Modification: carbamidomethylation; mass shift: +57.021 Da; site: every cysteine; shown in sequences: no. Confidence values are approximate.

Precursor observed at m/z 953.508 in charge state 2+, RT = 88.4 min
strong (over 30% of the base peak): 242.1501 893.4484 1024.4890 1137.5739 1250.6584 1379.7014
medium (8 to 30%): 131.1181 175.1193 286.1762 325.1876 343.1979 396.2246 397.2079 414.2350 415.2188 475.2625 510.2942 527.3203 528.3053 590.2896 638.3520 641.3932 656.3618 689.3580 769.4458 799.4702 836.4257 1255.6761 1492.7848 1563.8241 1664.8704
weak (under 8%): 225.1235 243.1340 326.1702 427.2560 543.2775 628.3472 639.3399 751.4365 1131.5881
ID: LQTAIELIMGFVDNSVR
Est. probability: 99%
Alternative assignments: -
PTMs: none | Elemental formula: C84H140N22O26S | Monoisotopic mass: 1905.0030 Da | Explained intensity: 92% | Backbone bonds with an ion: 13 of 16 | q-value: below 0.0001 | From protein: ATP synthase subunit a (atpB, Q7NA89) | Position in protein: 78-94 | Neutral mass: 1905.001 Da
Assigned peaks: y1+ (175.12) | b2-NH3+ (225.12) | b2+ (242.15) | internal IE (243.13) | internal TAI (286.18) | b3-H2O+ (325.19) | b3-NH3+ (326.17) | b3+ (343.20) | b4-H2O+ (396.22) | b4-NH3+ (397.21) | b4+ (414.24) | internal TAIE (415.22) | internal AIEL (427.26) | y4+ (475.26) | b5-NH3+ (510.29) | b5+ (527.32) | y5+ (590.29) | b6-H2O+ (638.35) | b6-NH3+ (639.34) | b6+ (656.36) | y6+ (689.36) | b7-H2O+ (751.44) | b7+ (769.45) | y7+ (836.43) | y8+ (893.45) | y9+ (1024.49) | y10+ (1137.57) | y11+ (1250.66) | y12+ (1379.70) | y13+ (1492.78) | y14+ (1563.82) | y15+ (1664.87)

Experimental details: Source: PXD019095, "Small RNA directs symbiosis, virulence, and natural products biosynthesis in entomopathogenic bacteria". The sample originates from Photorhabdus laumondii. The protease here was trypsin. Spectra were acquired on Q Exactive.